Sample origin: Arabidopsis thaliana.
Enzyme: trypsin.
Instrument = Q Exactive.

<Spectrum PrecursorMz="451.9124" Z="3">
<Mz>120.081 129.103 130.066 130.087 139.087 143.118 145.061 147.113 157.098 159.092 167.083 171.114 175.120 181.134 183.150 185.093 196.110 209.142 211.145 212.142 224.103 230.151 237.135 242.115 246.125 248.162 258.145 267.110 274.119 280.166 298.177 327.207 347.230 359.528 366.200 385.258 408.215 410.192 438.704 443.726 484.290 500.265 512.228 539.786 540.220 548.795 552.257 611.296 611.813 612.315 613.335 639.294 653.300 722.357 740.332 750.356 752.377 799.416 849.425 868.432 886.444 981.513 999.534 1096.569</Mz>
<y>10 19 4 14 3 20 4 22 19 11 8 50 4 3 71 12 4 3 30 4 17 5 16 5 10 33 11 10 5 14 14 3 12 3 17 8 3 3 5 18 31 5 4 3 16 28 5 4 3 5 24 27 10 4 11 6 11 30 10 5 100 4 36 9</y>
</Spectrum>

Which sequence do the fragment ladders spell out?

The 3+ precursor ion, m/z 451.9124, has neutral mass 1352.715 Da.

y ladder, read from the C-terminal end, beginning with water plus a proton (19.018):
y1 147.113: +128.095 = K
y2 248.162: +101.049 = T
y3 347.230: +99.068 = V
y4 484.290: +137.060 = H
y5 613.335: +129.045 = E
y6 799.416: +186.081 = W
y7 886.444: +87.028 = S
y8 999.534: +113.090 = L/I
y9 1096.569: +97.035 = P
End of the y ladder to MH+: 257.15 = a gap that fits E + K, or R + T (order open)

Series: b; read from: N-terminus; start: a proton (1.007):
b2 171.114: +170.107 = a gap that fits A + V, or G + L/I (order open)
b3 258.145: +87.031 = S

These singly charged ions give only part of the sequence: [170.107 Da]SPLSWEHVTK. Mass does not tell L from I, so L stands for either.

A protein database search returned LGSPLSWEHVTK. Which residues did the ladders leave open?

- LG: calculated 170.106, observed 170.107
The peptide's calculated mass is 1352.709 Da.

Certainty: 0.99
Peak annotations: {"y1-H2O": 129.103, "y1-NH3": 130.087, "a2": 143.118, "internal GS": 145.061, "y1": 147.113, "internal SP-CO": 157.098, "W immonium": 159.092, "internal SP-H2O": 167.083, "b2": 171.114, "internal PL-CO": 183.150, "internal SP": 185.093, "internal HV-CO": 209.142, "internal PL": 211.145, "internal GSP-H2O": 224.103, "a3": 230.151, "internal HV": 237.135, "internal GSP": 242.115, "internal SW-CO": 246.125, "y2": 248.162, "b3": 258.145, "internal EH": 267.110, "internal SW": 274.119, "internal SPL-H2O": 280.166, "internal SPL": 298.177, "y3": 347.230, "y9+++": 366.200, "y7++": 443.726, "y4": 484.290, "y8++": 500.265, "y9-H2O++": 539.786, "internal SWEH": 540.220, "y9++": 548.795, "internal WEHV": 552.257, "y11-H2O++": 611.813, "y11-NH3++": 612.315, "y5": 613.335, "internal PLSWEH": 750.356, "y6": 799.416, "y7-H2O": 868.432, "y7": 886.444, "y8-H2O": 981.513, "y8": 999.534, "y9": 1096.569}